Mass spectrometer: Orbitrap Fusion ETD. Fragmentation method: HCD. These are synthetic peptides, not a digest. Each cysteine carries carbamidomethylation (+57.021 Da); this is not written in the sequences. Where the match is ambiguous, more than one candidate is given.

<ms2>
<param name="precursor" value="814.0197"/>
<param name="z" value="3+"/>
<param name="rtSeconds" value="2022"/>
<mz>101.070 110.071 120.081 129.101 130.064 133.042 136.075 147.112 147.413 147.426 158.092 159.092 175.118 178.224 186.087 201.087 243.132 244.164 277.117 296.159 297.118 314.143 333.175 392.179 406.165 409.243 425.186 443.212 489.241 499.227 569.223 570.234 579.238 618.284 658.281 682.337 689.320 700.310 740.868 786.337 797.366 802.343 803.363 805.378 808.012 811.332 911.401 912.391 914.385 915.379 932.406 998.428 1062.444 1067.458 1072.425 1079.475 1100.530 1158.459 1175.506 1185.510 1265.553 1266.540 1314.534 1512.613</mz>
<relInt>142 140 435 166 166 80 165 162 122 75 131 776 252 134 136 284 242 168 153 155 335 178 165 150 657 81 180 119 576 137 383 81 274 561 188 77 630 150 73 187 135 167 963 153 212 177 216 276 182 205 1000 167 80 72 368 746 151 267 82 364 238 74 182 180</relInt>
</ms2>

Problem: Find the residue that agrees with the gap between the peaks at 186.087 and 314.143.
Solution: A gap of 128.056 fits glutamine (Q), residue mass 128.059.

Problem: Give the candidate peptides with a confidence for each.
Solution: QGQQYSHVSCWFENAEGQER
Conf.: firm, 99%

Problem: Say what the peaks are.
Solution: 175.118: y1, 489.241: y4, 618.284: y5, 689.320: y6, 803.363: y7, 932.406: y8, 1079.475: y9, 1265.553: y10, 1512.613: y12, 186.087: b2, 314.143: b3, 786.337: y7-NH3, 915.379: y8-NH3, 1062.444: y9-NH3, 297.118: b3-NH3, 911.401: b8-NH3, 998.428: b9-NH3, 499.227: b9-H2O++, 1158.459: b10-NH3, 579.238: b10-H2O++, 101.070: a1, 158.092: a2, 808.012: parent-H2O+++, 201.087: internal-AE, 277.117: internal-FE, 110.071: H immonium, 120.081: F immonium, 133.042: C(cam) immonium, 136.075: Y immonium, 159.092: W immonium, 1266.540: y10 isotope